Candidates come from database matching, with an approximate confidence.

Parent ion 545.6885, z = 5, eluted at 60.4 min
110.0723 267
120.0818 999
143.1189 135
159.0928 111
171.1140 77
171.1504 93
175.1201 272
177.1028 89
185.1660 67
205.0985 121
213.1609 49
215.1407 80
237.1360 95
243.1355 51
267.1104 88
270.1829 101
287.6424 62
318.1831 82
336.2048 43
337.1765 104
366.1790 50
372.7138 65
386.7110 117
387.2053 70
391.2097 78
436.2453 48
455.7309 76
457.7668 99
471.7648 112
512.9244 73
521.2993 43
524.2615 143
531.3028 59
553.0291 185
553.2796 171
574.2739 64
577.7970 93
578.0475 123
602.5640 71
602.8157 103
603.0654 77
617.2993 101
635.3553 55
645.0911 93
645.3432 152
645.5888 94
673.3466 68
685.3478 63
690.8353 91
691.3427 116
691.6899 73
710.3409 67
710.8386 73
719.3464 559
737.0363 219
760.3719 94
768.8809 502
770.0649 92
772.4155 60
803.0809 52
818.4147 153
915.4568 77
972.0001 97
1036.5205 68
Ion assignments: 110.0723 immonium H, 120.0818 immonium F, 143.1189 GI-CO internal, 159.0928 immonium W, 171.1140 GI internal, 175.1201 y1, 177.1028 a2, 185.1660 IV-CO internal, 205.0985 b2, 213.1609 IV internal, 215.1407 EL-CO internal, 237.1360 VH internal, 243.1355 EL internal, 267.1104 HE internal, 270.1829 GIV internal, 318.1831 b3, 336.2048 VVH internal, 366.1790 VHE internal, 387.2053 y3, 391.2097 y6^2, 455.7309 y7^2, 512.9244 y12^3, 524.2615 y8^2, 617.2993 y9^2, 690.8353 y10^2, 691.3427 y17^3, 710.3409 y11-H2O^2, 710.8386 y11-NH3^2, 719.3464 y11^2, 737.0363 y18^3, 760.3719 y12-NH3^2, 768.8809 y12^2, 770.0649 y19^3, 803.0809 y20^3, 818.4147 y13^2, 915.4568 y15^2, 972.0001 y16^2, 1036.5205 y17^2
Sequence: FGIVVHELGHVVGFWHEHTRPDR - high, 99%
Mods: none; Precursor mass error: +8.4 ppm; Share of listed intensity explained: 70%; Bond coverage: 17 of 22; Neutral mass: 2723.406 Da; Order not shown by the fragments: F1-G2, G9-H10, H18-R20, P21-D22

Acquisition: The analysed material came from Homo sapiens. The proteins underwent trypsin digestion. The fragments were produced by HCD.